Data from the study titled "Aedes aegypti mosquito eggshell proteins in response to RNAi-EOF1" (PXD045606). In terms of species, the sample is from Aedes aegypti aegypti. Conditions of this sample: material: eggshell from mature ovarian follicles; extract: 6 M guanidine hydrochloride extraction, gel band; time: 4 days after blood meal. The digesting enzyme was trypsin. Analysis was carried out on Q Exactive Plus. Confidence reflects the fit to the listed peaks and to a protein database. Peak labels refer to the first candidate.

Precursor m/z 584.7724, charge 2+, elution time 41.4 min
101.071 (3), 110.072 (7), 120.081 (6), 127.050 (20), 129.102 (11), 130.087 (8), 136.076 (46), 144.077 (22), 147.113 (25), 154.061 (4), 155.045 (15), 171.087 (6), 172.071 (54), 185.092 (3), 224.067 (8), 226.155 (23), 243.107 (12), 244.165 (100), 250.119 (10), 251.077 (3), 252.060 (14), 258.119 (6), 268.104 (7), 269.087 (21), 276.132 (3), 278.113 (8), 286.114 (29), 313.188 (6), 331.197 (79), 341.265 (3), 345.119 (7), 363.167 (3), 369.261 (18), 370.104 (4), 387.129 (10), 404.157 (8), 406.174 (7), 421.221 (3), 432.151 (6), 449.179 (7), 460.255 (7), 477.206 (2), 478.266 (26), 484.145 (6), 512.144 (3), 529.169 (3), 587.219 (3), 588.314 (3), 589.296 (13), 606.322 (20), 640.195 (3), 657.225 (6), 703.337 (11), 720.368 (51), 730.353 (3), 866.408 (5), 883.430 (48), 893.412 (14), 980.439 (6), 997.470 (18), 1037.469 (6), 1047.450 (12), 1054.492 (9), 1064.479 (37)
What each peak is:
* 147.113 = y1 +K
* 244.165 = y2 +P
* 331.197 = y3 +S
* 478.266 = y4 +F
* 606.322 = y5 +Q
* 720.368 = y6 +N
* 883.430 = y7 +Y
* 997.470 = y8 +N
* 1054.492 = y9 +G
* 172.071 = b2 +NG
* 286.114 = b3 +N
* 449.179 = b4 +Y
* 129.102 = y1-H2O
* 130.087 = y1-NH3
* 226.155 = y2-H2O
* 313.188 = y3-H2O
* 460.255 = y4-H2O
* 588.314 = y5-H2O
* 589.296 = y5-NH3
* 703.337 = y6-NH3
* 866.408 = y7-NH3
* 980.439 = y8-NH3
* 1037.469 = y9-NH3
* 154.061 = b2-H2O
* 155.045 = b2-NH3
* 268.104 = b3-H2O
* 269.087 = b3-NH3
* 432.151 = b4-NH3
* 144.077 = a2
* 258.119 = a3
* 185.092 = internal-SP
* 243.107 = internal-NQ
* 250.119 = internal-NY-CO
* 276.132 = internal-QF
* 278.113 = internal-NY
* 363.167 = internal-QFS
* 406.174 = internal-YNQ
* 477.206 = internal-NQFS
* 101.071 = imm. Q
* 120.081 = imm. F
* 136.076 = imm. Y
Putative peptide: NGNYNQFSPK
Estimated probability: 0.99
Not ruled out: n/a
Mods: none; Elemental formula: C51H73N15O17; Error: -0.5 ppm; Share of listed intensity explained: 79%